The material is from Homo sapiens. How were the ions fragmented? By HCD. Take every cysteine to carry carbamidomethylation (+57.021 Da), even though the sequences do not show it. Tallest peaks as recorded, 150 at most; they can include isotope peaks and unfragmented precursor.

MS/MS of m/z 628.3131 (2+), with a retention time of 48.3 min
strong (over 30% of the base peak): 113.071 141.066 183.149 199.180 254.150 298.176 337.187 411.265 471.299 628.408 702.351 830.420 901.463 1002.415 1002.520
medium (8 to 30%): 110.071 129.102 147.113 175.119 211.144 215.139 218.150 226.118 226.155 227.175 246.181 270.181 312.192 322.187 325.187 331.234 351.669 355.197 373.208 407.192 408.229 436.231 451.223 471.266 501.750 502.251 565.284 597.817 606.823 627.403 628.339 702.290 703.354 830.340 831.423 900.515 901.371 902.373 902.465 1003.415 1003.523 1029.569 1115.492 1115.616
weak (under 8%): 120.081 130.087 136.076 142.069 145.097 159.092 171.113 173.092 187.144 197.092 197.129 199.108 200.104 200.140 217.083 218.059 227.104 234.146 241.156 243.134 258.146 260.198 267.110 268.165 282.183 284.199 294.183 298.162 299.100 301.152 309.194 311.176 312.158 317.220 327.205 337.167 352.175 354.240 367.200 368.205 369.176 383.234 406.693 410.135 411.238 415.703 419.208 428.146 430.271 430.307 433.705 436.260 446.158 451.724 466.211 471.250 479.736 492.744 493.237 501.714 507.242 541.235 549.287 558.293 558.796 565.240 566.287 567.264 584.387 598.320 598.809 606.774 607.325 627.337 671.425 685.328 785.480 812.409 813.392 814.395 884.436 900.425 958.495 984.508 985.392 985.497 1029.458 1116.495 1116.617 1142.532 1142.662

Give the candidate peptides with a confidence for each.
(+43.01)-PLTAQHENFR (0.99)

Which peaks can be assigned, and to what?
110.071 is H immonium, 113.071 is a1, 120.081 is F immonium, 141.066 is b1, 142.069 is b1 isotope, 175.119 is y1, 226.155 is a2, 254.150 is b2, 301.152 is int. TAQ, 322.187 is y2, 327.205 is a3, 337.187 is b3-H2O, 351.669 is y5++, 355.197 is b3, 406.693 is y6-H2O++, 408.229 is b4-H2O, 415.703 is y6++, 419.208 is y3-NH3, 436.231 is y3

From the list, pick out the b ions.
b1, b2 and b3.

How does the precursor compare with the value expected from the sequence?
Using the theoretical m/z of 628.3125, one obtains an error of +0.9 ppm.

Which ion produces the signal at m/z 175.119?
The peak at m/z 175.119 is assigned to y1, which represents the last residue (R), charge 1+.